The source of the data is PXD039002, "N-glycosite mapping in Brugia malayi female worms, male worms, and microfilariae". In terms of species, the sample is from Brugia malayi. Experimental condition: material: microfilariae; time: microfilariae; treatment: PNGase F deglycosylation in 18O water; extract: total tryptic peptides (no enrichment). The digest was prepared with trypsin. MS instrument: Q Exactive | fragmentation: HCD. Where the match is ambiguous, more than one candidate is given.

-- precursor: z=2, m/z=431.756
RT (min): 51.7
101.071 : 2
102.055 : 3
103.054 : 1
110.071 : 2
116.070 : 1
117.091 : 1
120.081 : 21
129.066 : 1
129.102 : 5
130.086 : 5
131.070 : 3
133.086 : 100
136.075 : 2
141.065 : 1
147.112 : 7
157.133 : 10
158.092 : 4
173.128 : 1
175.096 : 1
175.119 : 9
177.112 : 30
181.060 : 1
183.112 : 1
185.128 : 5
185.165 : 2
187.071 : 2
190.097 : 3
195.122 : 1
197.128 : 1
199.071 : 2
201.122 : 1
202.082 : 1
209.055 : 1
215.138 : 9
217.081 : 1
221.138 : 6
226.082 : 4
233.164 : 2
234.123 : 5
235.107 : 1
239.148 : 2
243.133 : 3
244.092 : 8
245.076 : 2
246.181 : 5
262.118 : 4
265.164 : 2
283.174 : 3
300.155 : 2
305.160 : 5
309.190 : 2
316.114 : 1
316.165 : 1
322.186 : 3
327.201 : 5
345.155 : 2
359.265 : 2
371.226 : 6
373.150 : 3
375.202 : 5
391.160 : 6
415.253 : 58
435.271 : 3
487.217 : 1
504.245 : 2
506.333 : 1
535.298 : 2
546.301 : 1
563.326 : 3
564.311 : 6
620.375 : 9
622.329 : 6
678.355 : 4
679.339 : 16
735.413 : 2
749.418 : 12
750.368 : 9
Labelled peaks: y1 147.112, y2 246.181, y3 359.265, y4 506.333, y5 620.375, y6 749.418, b2 243.133, b4 504.245, y1-H2O 129.102, y1-NH3 130.086, b4-NH3 487.217, a2 215.138, imm(E) 102.055, imm(F) 120.081
Top candidate: IENFLVK (99%)
Molecular formula: C41H67N9O11
Theoretical neutral mass: 861.4960 Da
Backbone bonds with an ion: 6 of 6
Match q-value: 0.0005
Neutral mass: 861.497 Da